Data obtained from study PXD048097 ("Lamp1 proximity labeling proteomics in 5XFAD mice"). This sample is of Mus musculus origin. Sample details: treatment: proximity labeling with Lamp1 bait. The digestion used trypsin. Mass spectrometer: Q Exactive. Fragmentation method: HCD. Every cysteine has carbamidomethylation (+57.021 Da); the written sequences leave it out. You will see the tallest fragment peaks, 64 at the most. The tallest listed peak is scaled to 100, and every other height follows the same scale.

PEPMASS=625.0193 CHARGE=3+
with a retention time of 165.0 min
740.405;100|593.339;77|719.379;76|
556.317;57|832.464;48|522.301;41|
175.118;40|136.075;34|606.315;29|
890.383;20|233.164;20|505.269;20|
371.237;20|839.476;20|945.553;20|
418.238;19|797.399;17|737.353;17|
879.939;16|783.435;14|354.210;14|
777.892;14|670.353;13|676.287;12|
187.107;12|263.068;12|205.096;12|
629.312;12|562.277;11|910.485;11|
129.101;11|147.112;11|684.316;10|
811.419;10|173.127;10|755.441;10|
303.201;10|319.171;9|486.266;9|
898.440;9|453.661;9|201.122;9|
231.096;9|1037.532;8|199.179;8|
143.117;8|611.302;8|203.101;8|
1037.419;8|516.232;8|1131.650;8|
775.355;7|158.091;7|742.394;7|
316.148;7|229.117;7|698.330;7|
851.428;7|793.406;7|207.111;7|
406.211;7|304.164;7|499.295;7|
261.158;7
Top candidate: TEGDLLLSVLLYGQPVR, almost certain
PTMs: none
Elemental formula: C85H141N21O26
Calculated mass: 1872.0357 Da
Mass error: +0.2 ppm
Intensity explained: 36%
Backbone bonds with an ion: 11 of 16
Residues the ladder does not order: T1-E2, G3-L5, S8-V9, P15-V16
Fragment annotation:
immonium Y 136.075
y1-NH3 158.091
y1 175.118
a2 203.101
b2 231.096
y3-NH3 354.210
y3 371.237
y4 499.295
b5 516.232
y5 556.317
b6-H2O 611.302
b6 629.312
y6 719.379
b7 742.394
b8-H2O 811.419
y7 832.464
b9-H2O 910.485
y8 945.553
y10 1131.650
Likely co-fragmented peptide: FGVEQDVDM[Oxidation]VFASFIR/3 at m/z 625.97, with b2 205.096, b3 304.164, y4 522.301, y5 593.339, b6 676.287, y6 740.405, b7 775.355, y7 839.476, b8 890.383, b9 1037.419